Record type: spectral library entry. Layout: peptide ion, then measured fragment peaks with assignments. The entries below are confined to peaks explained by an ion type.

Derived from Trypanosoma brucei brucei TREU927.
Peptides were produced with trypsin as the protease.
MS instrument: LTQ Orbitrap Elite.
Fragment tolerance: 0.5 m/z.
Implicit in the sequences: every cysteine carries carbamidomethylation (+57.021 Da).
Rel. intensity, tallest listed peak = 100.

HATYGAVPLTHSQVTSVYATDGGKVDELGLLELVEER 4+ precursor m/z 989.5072
pk 433.32 13 <y3>
pk 700.47 25 <b7>
pk 774.50 16 <y6>
pk 878.79 40 <y16^2>
pk 887.37 32 <y7>
pk 948.22 19 <b18-18^2>
pk 957.43 26 <b18^2>
pk 1034.12 15 <b20-18^2>
pk 1057.70 54 <y9>
pk 1058.77 15 <y9 13C>
pk 1086.37 100 <y30^3>
pk 1100.94 18 <b21^2>
pk 1103.93 22 <y20^2>
pk 1104.60 28 <b32^3>
pk 1157.90 19 <b23^2>
pk 1170.84 13 <y10>
pk 1175.34 68 <b34^3>
pk 1216.24 26 <y34^3>
pk 1247.47 33 <y23^2>
pk 1296.85 10 <y24^2>
pk 1299.92 11 <y11>
pk 1404.71 21 <y26^2>
pk 1473.23 19 <y27^2>
ID confidence: 99%